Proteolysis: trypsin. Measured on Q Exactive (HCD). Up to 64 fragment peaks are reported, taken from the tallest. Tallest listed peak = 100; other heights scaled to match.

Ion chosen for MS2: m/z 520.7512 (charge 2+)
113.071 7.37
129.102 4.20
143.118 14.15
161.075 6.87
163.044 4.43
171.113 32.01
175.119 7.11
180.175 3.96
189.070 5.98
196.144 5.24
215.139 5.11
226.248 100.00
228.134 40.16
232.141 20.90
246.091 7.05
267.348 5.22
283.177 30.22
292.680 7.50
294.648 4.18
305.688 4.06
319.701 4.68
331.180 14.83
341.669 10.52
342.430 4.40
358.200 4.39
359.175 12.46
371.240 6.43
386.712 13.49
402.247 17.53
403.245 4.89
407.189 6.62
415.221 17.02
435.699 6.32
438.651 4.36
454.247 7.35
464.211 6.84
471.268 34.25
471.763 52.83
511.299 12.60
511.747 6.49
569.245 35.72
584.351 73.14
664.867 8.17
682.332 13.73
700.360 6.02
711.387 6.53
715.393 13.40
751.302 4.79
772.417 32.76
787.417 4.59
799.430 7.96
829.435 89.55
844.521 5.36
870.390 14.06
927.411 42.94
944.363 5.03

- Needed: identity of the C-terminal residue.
  That is arginine (R).

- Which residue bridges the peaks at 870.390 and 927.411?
  The residue matching the gap of 57.021 is glycine (G), residue mass 57.021.

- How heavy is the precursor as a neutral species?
  Applying (m/z − 1.00728) × 2 yields 1039.488 Da.

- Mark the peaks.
  175.119 y1 +R | 232.141 y2 +G | 402.247 y4 +GL | 569.245 y5 +S(ph) | 682.332 y6 +L | 341.669 y6 2+ | 407.189 y7 2+ +M | 870.390 y8 +G | 435.699 y8 2+ | 927.411 y9 +G | 464.211 y9 2+ | 171.113 b2 +LG | 228.134 b3 +G | 359.175 b4 +M | 471.268 y5-H3PO4 | 584.351 y6-H3PO4 | 292.680 y6-H3PO4 2+ | 715.393 y7-H3PO4 | 358.200 y7-H3PO4 2+ | 772.417 y8-H3PO4 | 386.712 y8-H3PO4 2+ | 829.435 y9-H3PO4 | 415.221 y9-H3PO4 2+ | 454.247 b5-H2O | 711.387 b8-H3PO4 | 143.118 a2 | 331.180 a4 | 471.763 precursor-H3PO4 2+ | 511.747 precursor-H2O 2+ | 161.075 internal GM-CO | 189.070 internal GM | 246.091 internal GGM

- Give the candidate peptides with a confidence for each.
  LGGMLS(ph)GLGR
Confidence in the match: high

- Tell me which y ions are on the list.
  y1, y2, y4, y5, y6, y7, y8 and y9.

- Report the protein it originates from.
  Phospholipase D gamma 1 (PLDGAMMA1, Q9T053), residues 64 to 73; number of other genes with the same peptide: 3.

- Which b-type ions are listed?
  b2, b3 and b4.